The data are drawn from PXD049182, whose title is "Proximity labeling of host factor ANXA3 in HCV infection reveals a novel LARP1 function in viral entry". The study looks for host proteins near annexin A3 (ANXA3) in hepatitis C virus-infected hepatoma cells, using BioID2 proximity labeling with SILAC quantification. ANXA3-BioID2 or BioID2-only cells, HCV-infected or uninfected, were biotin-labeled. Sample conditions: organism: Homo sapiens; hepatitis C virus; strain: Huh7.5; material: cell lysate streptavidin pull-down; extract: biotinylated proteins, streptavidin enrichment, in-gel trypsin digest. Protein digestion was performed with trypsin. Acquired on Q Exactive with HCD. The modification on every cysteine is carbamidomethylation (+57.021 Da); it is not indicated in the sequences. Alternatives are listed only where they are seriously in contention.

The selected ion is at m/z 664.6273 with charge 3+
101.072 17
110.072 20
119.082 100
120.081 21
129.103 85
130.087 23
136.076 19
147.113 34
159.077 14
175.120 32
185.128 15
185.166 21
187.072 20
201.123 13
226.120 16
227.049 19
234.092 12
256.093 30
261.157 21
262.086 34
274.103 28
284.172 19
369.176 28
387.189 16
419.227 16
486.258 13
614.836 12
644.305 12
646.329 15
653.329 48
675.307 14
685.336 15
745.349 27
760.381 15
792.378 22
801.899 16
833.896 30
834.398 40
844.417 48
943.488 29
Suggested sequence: TCM[Oxidation]DVLRENQM[Oxidation]YGTNK, 0.90
Modifications: oxidation on M3 and oxidation on M11 | Precursor mass error: +2.7 ppm | Cleavages seen: 6 of 15 | Precursor neutral mass: 1990.860 Da
Ion assignments: 101.07: Q immonium; 129.10: y1-H2O; 130.09: y1-NH3; 136.08: Y immonium; 147.11: y1; 234.09: a2; 261.16: y2; 262.09: b2; 419.23: y4; 685.34: y11²⁺; 760.38: y13-CH4SO²⁺; 792.38: y13²⁺